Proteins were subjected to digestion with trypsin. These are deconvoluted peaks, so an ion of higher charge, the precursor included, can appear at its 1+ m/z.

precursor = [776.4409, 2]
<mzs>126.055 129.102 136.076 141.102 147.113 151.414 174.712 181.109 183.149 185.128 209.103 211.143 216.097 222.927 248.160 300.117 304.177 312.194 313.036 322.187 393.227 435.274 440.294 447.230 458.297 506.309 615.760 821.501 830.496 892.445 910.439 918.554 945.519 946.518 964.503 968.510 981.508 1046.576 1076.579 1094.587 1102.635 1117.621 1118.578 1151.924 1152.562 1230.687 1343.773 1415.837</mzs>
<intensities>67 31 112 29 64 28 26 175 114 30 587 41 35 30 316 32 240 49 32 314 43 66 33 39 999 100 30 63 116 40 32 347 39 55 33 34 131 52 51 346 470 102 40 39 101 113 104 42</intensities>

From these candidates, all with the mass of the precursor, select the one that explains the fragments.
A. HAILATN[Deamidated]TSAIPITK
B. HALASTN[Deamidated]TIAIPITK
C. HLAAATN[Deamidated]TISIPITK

A, which is HAILATN[Deamidated]TSAIPITK.

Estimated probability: 90%
Ions assigned:
147.11  y_1
248.16  y_2
458.30  y_4
830.50  y_8
945.52  y_9
1046.58  y_10
1117.62  y_11
1230.69  y_12
1343.77  y_13
209.10  b_2
322.19  b_3
435.27  b_4
506.31  b_5
981.51  b_10
1094.59  b_11
129.10  y_1-18
440.29  y_4-18
304.18  b_3-18
892.45  b_9-18
447.23  b_9-17(2+)
1076.58  b_11-18
181.11  a_2
183.15  int(IP-28)
185.13  int(AI)
211.14  int(IP)
312.19  int(PIT)